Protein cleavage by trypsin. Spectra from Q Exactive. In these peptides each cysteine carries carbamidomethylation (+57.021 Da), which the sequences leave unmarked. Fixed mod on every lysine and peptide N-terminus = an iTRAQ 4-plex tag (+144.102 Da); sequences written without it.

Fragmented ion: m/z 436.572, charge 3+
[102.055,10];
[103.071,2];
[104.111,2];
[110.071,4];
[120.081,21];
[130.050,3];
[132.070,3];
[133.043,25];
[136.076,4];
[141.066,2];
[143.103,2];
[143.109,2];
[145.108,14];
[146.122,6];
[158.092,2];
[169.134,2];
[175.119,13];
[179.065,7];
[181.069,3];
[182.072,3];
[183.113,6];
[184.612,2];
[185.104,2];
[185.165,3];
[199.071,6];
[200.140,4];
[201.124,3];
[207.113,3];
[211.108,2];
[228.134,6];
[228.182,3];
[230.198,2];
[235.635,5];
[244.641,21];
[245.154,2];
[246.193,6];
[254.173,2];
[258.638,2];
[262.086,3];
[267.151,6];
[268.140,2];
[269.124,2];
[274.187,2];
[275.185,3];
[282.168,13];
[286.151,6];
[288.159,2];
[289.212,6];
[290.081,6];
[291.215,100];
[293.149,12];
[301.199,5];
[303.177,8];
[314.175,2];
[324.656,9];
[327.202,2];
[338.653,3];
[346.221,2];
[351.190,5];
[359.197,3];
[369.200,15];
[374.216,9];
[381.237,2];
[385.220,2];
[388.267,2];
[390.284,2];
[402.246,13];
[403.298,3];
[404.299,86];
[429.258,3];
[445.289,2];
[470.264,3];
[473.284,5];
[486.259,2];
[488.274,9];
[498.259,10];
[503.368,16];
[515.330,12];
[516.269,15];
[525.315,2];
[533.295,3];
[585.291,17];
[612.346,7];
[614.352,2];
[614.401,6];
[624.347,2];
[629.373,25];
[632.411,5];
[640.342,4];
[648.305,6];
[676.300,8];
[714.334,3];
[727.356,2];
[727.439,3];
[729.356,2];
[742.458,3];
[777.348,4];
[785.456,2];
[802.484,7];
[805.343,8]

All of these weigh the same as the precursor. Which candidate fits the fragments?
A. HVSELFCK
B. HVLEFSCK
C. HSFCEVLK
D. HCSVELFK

Final answer: C, HSFCEVLK. In terms of matched b and y ions, the counts are 3 for A, 3 for B, 12 for C and 2 for D.

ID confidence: high
What each peak is:
- Imm-E, 102.055
- Imm-H, 110.071
- Imm-F, 120.081
- Imm-C(cam), 133.043
- tag ion, 145.108
- b2++, 185.104
- a1, 254.173
- b3++, 258.638
- internal CE-CO, 262.086
- y1-NH3, 274.187
- b1, 282.168
- internal CE, 290.081
- y1, 291.215
- b4++, 338.653
- b2-H2O, 351.190
- b2, 369.200
- y2, 404.299
- a3, 488.274
- b3-H2O, 498.259
- y3, 503.368
- b3, 516.269
- y4-H2O, 614.401
- y4, 632.411
- a4, 648.305
- b4, 676.300
- a5, 777.348
- b5, 805.343